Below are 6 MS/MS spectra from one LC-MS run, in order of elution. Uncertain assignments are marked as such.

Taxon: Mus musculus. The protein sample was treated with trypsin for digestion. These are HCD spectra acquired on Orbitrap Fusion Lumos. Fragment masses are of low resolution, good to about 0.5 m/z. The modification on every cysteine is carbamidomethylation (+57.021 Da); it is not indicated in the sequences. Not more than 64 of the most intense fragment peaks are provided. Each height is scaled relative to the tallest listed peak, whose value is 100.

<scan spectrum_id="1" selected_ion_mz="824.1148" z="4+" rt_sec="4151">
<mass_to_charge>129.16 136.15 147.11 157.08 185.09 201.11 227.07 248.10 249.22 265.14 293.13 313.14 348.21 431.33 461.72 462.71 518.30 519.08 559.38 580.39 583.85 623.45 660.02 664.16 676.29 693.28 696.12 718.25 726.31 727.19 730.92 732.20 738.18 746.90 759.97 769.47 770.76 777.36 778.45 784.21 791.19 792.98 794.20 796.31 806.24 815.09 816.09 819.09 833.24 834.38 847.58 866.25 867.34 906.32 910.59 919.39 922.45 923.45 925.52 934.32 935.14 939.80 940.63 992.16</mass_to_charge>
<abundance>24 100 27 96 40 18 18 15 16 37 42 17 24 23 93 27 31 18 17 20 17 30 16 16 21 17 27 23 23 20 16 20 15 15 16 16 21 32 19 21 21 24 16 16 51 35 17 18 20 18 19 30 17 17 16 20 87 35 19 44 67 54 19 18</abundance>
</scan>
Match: ALYESDENCEVDPSKCSSADLPEHQGNLK picked at isotope +1 (0.98)
Chemical formula: C135H210N38O54S2
Annotated peaks: 147.11: y1; 431.33: y4; 559.38: y5; 922.45: y8; 518.30: y9 2+; 934.32: y17 2+; 623.45: y17 3+; 992.16: y18 2+; 939.80: y25 3+; 185.09: b2; 348.21: b3; 796.31: b14-H2O 2+; 157.08: a2; 461.72: y8 2+ or b8 2+; 136.15: imm(Y); 923.45: y8 M+1

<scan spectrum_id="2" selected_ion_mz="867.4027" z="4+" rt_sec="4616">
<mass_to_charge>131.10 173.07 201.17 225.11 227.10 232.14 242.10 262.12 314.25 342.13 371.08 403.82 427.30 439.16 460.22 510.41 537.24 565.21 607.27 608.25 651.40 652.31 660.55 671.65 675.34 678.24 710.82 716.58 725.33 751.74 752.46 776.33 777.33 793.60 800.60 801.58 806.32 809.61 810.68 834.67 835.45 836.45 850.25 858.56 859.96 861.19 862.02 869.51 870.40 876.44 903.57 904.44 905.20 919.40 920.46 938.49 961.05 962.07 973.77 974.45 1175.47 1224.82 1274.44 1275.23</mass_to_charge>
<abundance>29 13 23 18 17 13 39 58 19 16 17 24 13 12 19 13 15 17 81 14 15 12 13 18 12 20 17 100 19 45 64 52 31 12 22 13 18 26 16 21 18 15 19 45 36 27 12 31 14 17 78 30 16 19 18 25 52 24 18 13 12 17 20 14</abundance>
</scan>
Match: LQELNAHIVVSDPEDSTDCPRTPDTPNSDSR picked at isotope +1 (0.99)
Chemical formula: C141H225N43O57S
Annotated peaks: 262.12: y2; 675.34: y6; 776.33: y7; 751.74: y13 2+; 809.61: y14 2+; 859.96: y15 2+; 903.57: y16 2+; 961.05: y17 2+; 716.58: y19 3+; 1175.47: y21 2+; 1224.82: y22 2+; 1274.44: y23 2+; 242.10: b2; 371.08: b3; 806.32: b7; 403.82: b7 2+; 919.40: b8; 460.22: b8 2+; 660.55: b12 2+; 225.11: b2-NH3; 651.40: b6-H2O or b12-H2O 2+; 777.33: y7 M+1

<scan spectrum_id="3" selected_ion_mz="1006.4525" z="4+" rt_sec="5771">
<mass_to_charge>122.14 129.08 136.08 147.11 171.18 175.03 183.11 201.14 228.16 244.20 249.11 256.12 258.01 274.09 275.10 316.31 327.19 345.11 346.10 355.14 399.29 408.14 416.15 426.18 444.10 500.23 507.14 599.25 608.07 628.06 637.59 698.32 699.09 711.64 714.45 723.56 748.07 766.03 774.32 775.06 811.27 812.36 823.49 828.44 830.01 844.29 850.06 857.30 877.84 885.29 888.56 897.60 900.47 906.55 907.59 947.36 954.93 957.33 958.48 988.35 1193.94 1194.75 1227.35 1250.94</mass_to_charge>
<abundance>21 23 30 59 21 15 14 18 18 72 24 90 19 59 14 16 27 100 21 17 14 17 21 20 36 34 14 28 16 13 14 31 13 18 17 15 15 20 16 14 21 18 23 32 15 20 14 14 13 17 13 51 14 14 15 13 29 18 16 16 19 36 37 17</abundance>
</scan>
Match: SSVAVTN[+0.9840]GGVEHDLDQIDYIDSCTTEEEENDVKQPK (0.65)
Annotated peaks: 147.11: y1; 244.20: y2; 500.23: y4; 599.25: y5; 714.45: y6; 828.44: y7; 957.33: y8; 897.60: y15 2+; 954.93: y16 2+; 1193.94: y31 3+; 175.03: b2; 274.09: b3; 345.11: b4; 444.10: b5; 774.32: b9; 129.08: y1-H2O; 355.14: y3-NH3; 256.12: b3-H2O; 327.19: b4-H2O; 426.18: b5-H2O; 416.15: a5; 136.08: imm(Y)

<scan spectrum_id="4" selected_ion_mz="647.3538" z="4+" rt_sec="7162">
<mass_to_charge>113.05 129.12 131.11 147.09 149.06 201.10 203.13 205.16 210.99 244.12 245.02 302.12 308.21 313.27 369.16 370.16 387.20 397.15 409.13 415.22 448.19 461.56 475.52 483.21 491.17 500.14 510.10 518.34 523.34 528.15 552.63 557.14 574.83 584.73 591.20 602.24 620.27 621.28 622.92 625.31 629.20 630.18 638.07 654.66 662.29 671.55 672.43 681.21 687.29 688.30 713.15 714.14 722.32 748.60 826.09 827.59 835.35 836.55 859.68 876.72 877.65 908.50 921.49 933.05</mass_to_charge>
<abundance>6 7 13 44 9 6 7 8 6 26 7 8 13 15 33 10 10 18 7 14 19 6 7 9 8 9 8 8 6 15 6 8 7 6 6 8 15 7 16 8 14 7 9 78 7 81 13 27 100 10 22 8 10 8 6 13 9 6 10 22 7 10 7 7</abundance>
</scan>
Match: EGDIIPPLTGAT[+79.9663]PPLIGHLKLEPK (0.95)
Chemical formula: C116H193N28O36P
Annotated peaks: 147.09: y1; 244.12: y2; 921.49: y8; 826.09: y15 2+; 876.72: y16 2+; 687.29: y19 3+; 302.12: b3; 415.22: b4; 528.15: b5; 625.31: b6; 313.27: b6 2+; 722.32: b7; 835.35: b8; 129.12: y1-H2O; 713.15: y13-H3PO4 2+; 748.60: y14-H3PO4 2+; 827.59: y16-H3PO4 2+; 397.15: b4-H2O; 387.20: a4; 908.50: a9; 654.66: y18 3+ or y19-H3PO4 3+; 671.55: y12 2+ or b14-H3PO4 2+

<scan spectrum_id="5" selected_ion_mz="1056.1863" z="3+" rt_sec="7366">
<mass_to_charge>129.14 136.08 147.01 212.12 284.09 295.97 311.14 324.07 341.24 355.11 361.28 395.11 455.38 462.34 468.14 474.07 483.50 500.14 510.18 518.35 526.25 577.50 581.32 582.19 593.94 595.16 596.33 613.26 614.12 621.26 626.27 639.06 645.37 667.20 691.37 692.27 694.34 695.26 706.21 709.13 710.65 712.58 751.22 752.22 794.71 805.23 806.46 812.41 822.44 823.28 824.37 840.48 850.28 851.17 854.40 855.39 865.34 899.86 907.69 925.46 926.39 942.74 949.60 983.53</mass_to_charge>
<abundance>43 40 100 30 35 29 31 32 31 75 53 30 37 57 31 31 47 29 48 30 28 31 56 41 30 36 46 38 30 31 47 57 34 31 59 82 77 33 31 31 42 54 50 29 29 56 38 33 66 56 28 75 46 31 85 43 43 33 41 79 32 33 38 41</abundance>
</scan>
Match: GSGINALVQPEPGEALGVYCIDAYNDTLTK picked at isotope +1 (0.90)
Chemical formula: C138H217N35O48S
Annotated peaks: 147.01: y1; 361.28: y3; 462.34: y4; 691.37: y6; 854.40: y7; 925.46: y8; 500.14: b6; 613.26: b7; 840.48: b9; 129.14: y1-H2O; 136.08: imm(Y); 855.39: y7 M+1; 926.39: y8 M+1

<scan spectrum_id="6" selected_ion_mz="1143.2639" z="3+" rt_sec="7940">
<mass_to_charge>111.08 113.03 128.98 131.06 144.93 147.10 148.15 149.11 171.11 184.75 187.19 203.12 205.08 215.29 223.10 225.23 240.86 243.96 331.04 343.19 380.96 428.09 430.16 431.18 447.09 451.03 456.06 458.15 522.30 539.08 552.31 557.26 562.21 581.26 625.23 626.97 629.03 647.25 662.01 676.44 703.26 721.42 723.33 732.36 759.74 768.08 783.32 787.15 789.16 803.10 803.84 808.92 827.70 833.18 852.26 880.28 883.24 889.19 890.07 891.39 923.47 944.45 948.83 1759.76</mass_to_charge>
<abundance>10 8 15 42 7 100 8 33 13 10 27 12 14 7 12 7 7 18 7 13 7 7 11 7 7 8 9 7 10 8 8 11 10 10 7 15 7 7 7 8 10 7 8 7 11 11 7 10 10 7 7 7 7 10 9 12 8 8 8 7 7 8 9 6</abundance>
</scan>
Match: TLDQVSDVDNTPGLLVLQGLACLNTGAVDKATK picked at isotope +1 (0.85)
Chemical formula: C146H248N40O52S
Annotated peaks: 147.10: y1; 447.09: y4; 562.21: y5; 331.04: y6 2+; 732.36: y7; 789.16: y8; 1759.76: y17; 880.28: y17 2+; 215.29: b2; 458.15: b4; 557.26: b5; 128.98: y1-H2O; 187.19: a2; 430.16: y4-NH3 or a4